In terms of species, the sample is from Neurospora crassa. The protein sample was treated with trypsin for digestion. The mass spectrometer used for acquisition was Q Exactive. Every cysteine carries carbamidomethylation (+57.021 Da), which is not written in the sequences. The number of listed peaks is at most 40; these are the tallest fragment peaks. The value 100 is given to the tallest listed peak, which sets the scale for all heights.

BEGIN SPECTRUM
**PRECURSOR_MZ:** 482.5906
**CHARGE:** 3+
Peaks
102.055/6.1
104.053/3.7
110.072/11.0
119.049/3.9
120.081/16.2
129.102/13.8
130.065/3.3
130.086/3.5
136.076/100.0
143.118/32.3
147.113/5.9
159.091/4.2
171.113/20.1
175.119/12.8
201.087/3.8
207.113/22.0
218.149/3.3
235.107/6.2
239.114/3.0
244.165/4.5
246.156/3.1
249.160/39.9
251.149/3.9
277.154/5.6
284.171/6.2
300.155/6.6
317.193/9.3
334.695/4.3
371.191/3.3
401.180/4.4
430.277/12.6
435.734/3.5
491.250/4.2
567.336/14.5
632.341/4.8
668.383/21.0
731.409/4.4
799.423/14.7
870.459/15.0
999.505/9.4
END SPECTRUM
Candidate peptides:
1. YLGLEAMTHLAAR (0.99)
Modified residues: none
Elemental formula: C64H104N18O18S
Backbone bonds with an ion: 10 of 12
Source protein: AP-2 complex subunit alpha (NCU03440, Q1K5B2)
Protein positions: 352-364
Taxon: Neurospora crassa
Matched peaks: imm. E at 102.055; imm. M at 104.053; imm. H at 110.072; imm. Y at 136.076; int(LG-CO) at 143.118; int(LG) at 171.113; y1 at 175.119; int(EA) at 201.087; int(TH) at 239.114; y2 at 246.156; a2 at 249.160; int(HL) at 251.149; b2 at 277.154; y5^2 at 284.171; int(GLE) at 300.155; y3 at 317.193; y6^2 at 334.695; int(GLEA) at 371.191; y4 at 430.277; y8^2 at 435.734; y9-H2O^2 at 491.250; y5 at 567.336; y6 at 668.383; y7 at 799.423; y8 at 870.459; y9 at 999.505